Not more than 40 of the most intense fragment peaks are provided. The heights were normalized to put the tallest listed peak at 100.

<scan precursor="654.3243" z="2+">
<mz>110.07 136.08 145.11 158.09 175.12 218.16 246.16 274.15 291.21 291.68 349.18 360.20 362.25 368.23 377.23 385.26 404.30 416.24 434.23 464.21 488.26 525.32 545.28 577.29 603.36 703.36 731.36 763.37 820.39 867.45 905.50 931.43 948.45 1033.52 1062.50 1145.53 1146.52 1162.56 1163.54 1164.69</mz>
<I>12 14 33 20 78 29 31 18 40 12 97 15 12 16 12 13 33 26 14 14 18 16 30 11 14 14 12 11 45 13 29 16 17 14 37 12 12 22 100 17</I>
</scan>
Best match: [+144.1021]-TNQGWLDSSR, probability 0.99
Modified residues: an iTRAQ 4-plex tag on the N-terminus
Formula: C52[13C]3H86N17[15N]O19
Precursor error: -3.6 ppm
Explained intensity: 53%
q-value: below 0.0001
Taxon: Mus musculus
Observed mass: 1306.634 Da
Order taken from the database: none
Peaks accounted for: 145.11 (intact tag); 158.09 (y1-NH3); 175.12 (y1); 218.16 (a1); 246.16 (b1); 349.18 (y3); 360.20 (b2); 464.21 (y4); 488.26 (b3); 545.28 (b4); 577.29 (y5); 703.36 (a5); 731.36 (b5); 763.37 (y6); 820.39 (y7); 931.43 (y8-NH3); 948.45 (y8); 1062.50 (y9)

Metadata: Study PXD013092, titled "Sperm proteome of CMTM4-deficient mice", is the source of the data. organism=Mus musculus. Recorded for this sample: material: sperm; itraq mix: Cmtm4 knockout and wild type. Protease: trypsin. Data acquired on Q Exactive.